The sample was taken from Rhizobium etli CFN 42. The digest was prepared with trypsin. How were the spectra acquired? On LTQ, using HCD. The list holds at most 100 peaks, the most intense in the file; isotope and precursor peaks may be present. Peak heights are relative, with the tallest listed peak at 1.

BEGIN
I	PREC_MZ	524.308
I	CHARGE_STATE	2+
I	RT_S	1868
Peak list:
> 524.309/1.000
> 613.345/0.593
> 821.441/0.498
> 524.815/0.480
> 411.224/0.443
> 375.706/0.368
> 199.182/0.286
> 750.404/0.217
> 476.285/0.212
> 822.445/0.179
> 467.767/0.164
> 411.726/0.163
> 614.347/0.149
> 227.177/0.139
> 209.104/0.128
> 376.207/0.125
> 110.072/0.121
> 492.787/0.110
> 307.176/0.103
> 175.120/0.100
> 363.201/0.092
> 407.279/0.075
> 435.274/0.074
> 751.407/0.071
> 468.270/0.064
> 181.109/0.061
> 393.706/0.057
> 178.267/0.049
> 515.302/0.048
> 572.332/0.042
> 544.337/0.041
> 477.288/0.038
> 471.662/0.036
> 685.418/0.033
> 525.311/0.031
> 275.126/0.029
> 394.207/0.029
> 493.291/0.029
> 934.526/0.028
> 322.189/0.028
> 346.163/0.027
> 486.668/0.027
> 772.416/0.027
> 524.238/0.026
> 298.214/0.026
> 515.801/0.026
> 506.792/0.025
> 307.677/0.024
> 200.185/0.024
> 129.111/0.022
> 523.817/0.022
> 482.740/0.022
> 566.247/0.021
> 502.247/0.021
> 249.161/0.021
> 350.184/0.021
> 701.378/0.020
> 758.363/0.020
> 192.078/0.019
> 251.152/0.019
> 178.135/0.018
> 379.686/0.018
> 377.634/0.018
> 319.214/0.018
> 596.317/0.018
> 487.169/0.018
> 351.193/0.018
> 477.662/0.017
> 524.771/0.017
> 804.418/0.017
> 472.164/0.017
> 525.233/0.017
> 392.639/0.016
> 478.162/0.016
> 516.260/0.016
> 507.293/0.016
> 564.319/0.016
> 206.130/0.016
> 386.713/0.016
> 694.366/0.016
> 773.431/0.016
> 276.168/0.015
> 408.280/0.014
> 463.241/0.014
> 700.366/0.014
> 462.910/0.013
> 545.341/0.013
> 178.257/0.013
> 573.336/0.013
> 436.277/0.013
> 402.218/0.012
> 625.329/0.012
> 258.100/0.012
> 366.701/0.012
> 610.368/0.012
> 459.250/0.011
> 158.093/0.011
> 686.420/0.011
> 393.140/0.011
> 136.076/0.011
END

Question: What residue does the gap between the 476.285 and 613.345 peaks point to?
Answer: That is a gap of 137.060, so it matches histidine (H) (residue mass 137.059).

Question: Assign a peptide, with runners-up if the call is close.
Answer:
- LIAHHLSTR, 99%

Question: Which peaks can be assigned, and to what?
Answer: {"110.072": "imm(H)", "158.093": "y1-17", "175.120": "y1", "181.109": "int(AH-28)", "199.182": "a2", "200.185": "a2 isotope", "209.104": "int(AH)", "227.177": "b2", "251.152": "int(HL)", "275.126": "int(HH)", "276.168": "y2", "298.214": "b3", "307.176": "y5^2", "307.677": "y5^2 isotope", "322.189": "int(IAH)", "346.163": "int(AHH)", "363.201": "y3", "366.701": "y6-18^2", "375.706": "y6^2", "376.207": "y6^2 isotope", "402.218": "y7-18^2", "407.279": "a4", "408.280": "a4 isotope", "411.224": "y7^2", "411.726": "y7^2 isotope", "435.274": "b4", "436.277": "b4 isotope", "459.250": "int(IAHH)", "467.767": "y8^2", "468.270": "y8^2 isotope", "476.285": "y4", "477.288": "y4 isotope", "515.302": "prec-18^2", "515.801": "prec-18^2 isotope", "524.309": "prec^2", "524.815": "prec^2 isotope", "544.337": "a5", "545.341": "a5 isotope", "572.332": "b5", "573.336": "b5 isotope", "596.317": "y5-17", "613.345": "y5", "614.347": "y5 isotope", "685.418": "b6", "686.420": "b6 isotope", "750.404": "y6", "751.407": "y6 isotope", "804.418": "y7-17", "821.441": "y7", "822.445": "y7 isotope", "934.526": "y8"}

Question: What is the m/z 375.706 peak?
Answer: The peak at m/z 375.706 is assigned to y6^2, which represents the last 6 residues (HHLSTR), charge 2+.

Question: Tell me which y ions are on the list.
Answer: y1, y2, y3, y4, y5, y6, y7 and y8.

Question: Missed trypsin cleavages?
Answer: No, none.